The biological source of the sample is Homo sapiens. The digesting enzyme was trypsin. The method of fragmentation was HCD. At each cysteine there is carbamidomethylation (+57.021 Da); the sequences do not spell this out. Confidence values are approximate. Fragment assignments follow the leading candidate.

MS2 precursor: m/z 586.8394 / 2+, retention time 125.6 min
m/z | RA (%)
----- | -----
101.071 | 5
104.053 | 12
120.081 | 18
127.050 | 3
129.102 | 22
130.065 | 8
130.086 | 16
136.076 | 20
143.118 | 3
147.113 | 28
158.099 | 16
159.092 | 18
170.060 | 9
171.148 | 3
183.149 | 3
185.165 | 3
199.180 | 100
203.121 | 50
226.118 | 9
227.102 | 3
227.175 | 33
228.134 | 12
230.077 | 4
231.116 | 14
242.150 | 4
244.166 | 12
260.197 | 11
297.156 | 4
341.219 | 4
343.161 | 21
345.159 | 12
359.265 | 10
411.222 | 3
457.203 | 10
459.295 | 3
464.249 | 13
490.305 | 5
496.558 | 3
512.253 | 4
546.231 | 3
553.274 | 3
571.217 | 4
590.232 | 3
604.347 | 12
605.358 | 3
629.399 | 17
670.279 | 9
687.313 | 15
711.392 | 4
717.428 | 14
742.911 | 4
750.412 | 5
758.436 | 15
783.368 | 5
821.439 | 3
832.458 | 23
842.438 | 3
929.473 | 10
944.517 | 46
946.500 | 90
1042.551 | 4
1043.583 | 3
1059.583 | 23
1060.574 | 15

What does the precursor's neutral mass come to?
1171.664 Da; that is (m/z − 1.00728) times 2.

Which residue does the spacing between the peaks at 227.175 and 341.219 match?
Delta = 114.044; match: asparagine (N) (residue mass 114.043).

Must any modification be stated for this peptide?
No.

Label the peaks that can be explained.
147.113 y1 +K
260.197 y2 +I
359.265 y3 +V
490.305 y4 +M
604.347 y5 +N
717.428 y6 +L
832.458 y7 +D
946.500 y8 +N
1059.583 y9 +L
227.175 b2 +IL
341.219 b3 +N
129.102 y1-H2O
130.086 y1-NH3
929.473 y8-NH3
1042.551 y9-NH3
199.180 a2
203.121 int MV-CO
228.134 int LN
230.077 int ND
231.116 int MV
343.161 int LND
345.159 int NMV
457.203 int NDLN
104.053 M immonium

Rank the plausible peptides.
ILNDLNMVIK
ID confidence: 99%